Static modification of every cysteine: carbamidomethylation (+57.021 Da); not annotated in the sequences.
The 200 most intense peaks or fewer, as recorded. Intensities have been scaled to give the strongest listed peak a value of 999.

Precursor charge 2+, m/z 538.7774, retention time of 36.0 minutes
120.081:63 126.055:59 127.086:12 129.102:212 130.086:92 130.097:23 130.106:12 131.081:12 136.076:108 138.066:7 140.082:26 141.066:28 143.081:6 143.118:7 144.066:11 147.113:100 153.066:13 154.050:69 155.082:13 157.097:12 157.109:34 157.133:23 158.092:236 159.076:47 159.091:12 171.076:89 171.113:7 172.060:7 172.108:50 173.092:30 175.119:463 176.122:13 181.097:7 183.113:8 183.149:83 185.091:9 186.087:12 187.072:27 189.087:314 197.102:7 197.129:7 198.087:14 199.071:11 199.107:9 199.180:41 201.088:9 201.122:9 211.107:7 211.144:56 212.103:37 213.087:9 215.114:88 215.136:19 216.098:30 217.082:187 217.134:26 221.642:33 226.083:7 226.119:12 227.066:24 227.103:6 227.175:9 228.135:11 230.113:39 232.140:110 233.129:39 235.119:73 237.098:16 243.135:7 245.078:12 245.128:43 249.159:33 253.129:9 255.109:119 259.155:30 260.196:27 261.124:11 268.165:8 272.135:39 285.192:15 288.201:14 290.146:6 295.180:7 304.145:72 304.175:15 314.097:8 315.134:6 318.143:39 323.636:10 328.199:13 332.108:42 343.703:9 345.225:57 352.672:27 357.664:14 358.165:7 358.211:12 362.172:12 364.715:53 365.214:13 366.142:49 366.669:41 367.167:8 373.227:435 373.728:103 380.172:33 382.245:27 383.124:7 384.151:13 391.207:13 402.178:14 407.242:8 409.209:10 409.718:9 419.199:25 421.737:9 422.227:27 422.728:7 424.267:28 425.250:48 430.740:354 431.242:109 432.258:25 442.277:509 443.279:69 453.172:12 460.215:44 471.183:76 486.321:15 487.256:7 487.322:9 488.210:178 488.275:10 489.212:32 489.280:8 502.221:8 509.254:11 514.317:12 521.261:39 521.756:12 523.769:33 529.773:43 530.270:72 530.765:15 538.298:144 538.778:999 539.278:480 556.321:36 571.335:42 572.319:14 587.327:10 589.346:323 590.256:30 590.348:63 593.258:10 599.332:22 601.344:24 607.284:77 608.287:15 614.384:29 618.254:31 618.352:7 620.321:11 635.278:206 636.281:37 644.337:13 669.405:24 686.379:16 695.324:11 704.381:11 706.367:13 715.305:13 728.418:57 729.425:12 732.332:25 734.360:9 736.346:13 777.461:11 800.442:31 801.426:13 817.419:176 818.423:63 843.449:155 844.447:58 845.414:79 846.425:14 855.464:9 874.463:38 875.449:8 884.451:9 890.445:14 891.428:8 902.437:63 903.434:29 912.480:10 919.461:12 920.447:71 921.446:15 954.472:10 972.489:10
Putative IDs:
* SEDRFPIGR [confident, 99%]
Calculated monoisotopic mass: 1075.5411 Da
Error: -0.8 ppm
Matched intensity: 70%
From protein: Lipoprotein (TDE_0626, Q73Q18)
Observed mass: 1075.540 Da
Ion assignments: prec^2 = 538.778, y4 = 442.277, prec^2 isotope = 539.278, y1 = 175.119, y6^2 = 373.227, y7^2 = 430.740, y5 = 589.346, a2 = 189.087, y1-17 = 158.092, b5 = 635.278, b2 = 217.082, b4 = 488.210, a7 = 817.419, y7-17 = 843.449, y2 = 232.140, y7^2 isotope = 431.242, y6^2 isotope = 373.728, y2-17 = 215.114, internal PI-28 = 183.149, b7 = 845.414, a5 = 607.284, b4-17 = 471.183, prec-17^2 = 530.270, y4 isotope = 443.279, y5 isotope = 590.348, F immonium = 120.081, a7 isotope = 818.423, b8 = 902.437, y7-17 isotope = 844.447, y3 = 345.225, y6-17 = 728.418, internal PI = 211.144, y6-17^2 = 364.715, y4-17 = 425.250, a4 = 460.215, prec-18^2 = 529.773, internal FP = 245.128, b3 = 332.108, b6^2 = 366.669, b5^2 = 318.143, internal DR = 272.135, b5 isotope = 636.281, y1-18 = 157.109, y4^2 = 221.642, b4 isotope = 489.212, b5-17 = 618.254, b8 isotope = 903.434, y4-18 = 424.267, y7-17^2 = 422.227, internal FP-28 = 217.134, b6 = 732.332, internal ED-18 = 227.066, internal RF = 304.175, a5 isotope = 608.287, y5-17 = 572.319, b6-18^2 = 357.664, y6-17^2 isotope = 365.214, b6-17 = 715.305, y3-17 = 328.199, y1 isotope = 176.122, internal FPI = 358.211, internal RFPI = 514.317, y6-17 isotope = 729.425, internal ED = 245.078, b2-18 = 199.071, y8-17 = 972.489, y7-18^2 = 421.737, internal PIG = 268.165, b6^2 isotope = 367.167, b3-18 = 314.097, internal IG = 171.113, b6-18^2 isotope = 358.165, internal IG-28 = 143.118, y7-17^2 isotope = 422.728, y5^2 = 295.180

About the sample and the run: Sample species: Treponema denticola ATCC 35405. The protease here was trypsin. The mass spectrometer was Q Exactive.